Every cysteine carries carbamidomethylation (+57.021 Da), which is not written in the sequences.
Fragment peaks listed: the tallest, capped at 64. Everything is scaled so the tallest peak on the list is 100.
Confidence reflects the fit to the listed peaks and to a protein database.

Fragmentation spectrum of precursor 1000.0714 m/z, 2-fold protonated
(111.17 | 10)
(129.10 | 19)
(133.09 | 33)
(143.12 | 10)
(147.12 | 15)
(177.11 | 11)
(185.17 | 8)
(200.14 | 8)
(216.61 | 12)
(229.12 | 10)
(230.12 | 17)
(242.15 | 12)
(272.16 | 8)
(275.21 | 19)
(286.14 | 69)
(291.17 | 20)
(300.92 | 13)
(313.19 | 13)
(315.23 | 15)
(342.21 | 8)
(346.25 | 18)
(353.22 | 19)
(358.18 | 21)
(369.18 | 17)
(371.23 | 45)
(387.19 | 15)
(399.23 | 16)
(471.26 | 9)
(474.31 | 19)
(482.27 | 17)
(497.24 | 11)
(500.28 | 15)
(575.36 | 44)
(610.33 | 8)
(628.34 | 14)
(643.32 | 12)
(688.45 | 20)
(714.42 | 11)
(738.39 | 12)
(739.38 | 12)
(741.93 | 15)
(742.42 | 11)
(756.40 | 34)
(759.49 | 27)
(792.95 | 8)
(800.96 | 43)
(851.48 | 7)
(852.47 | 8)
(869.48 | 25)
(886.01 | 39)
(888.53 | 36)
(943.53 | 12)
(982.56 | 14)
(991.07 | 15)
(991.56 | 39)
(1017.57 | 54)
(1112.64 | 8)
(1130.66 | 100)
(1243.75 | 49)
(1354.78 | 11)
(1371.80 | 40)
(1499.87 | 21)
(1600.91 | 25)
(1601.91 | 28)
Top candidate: IDGITQQILEEALTQAKK (confident)
Precursor mass error: +14.3 ppm
Backbone bonds with an ion: 17 of 17
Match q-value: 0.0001
Precursor neutral mass: 1998.128 Da
Residues whose order the peaks leave open: none
Interpreted peaks:
(111.17 | 10) <?>
(129.10 | 19) <y1-H2O>
(133.09 | 33) <?>
(143.12 | 10) <?>
(147.12 | 15) <y1>
(177.11 | 11) <?>
(185.17 | 8) <?>
(200.14 | 8) <internal AK>
(216.61 | 12) <?>
(229.12 | 10) <b2>
(230.12 | 17) <internal TQ>
(242.15 | 12) <internal QI>
(272.16 | 8) <internal GIT>
(275.21 | 19) <y2>
(286.14 | 69) <b3>
(291.17 | 20) <?>
(300.92 | 13) <?>
(313.19 | 13) <?>
(315.23 | 15) <?>
(342.21 | 8) <?>
(346.25 | 18) <y3>
(353.22 | 19) <?>
(358.18 | 21) <internal TQQ>
(369.18 | 17) <?>
(371.23 | 45) <a4>
(387.19 | 15) <internal DGIT>
(399.23 | 16) <b4>
(471.26 | 9) <internal ITQQ>
(474.31 | 19) <y4>
(482.27 | 17) <b5-H2O>
(497.24 | 11) <?>
(500.28 | 15) <b5>
(575.36 | 44) <y5>
(610.33 | 8) <b6-H2O>
(628.34 | 14) <b6>
(643.32 | 12) <?>
(688.45 | 20) <y6>
(714.42 | 11) <?>
(738.39 | 12) <b7-H2O>
(739.38 | 12) <b7-NH3>
(741.93 | 15) <y13-NH3^2>
(742.42 | 11) <?>
(756.40 | 34) <b7>
(759.49 | 27) <y7>
(792.95 | 8) <?>
(800.96 | 43) <y14^2>
(851.48 | 7) <b8-H2O>
(852.47 | 8) <?>
(869.48 | 25) <b8>
(886.01 | 39) <y16^2>
(888.53 | 36) <y8>
(943.53 | 12) <y17^2>
(982.56 | 14) <b9>
(991.07 | 15) <prec-H2O^2>
(991.56 | 39) <prec-NH3^2>
(1017.57 | 54) <y9>
(1112.64 | 8) <y10-H2O>
(1130.66 | 100) <y10>
(1243.75 | 49) <y11>
(1354.78 | 11) <y12-NH3>
(1371.80 | 40) <y12>
(1499.87 | 21) <y13>
(1600.91 | 25) <y14>
(1601.91 | 28) <y14 iso1>

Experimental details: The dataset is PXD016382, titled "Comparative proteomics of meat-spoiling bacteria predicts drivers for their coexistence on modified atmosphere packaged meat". Digest: trypsin. Note that the data were acquired on Q Exactive HF-X with HCD fragmentation.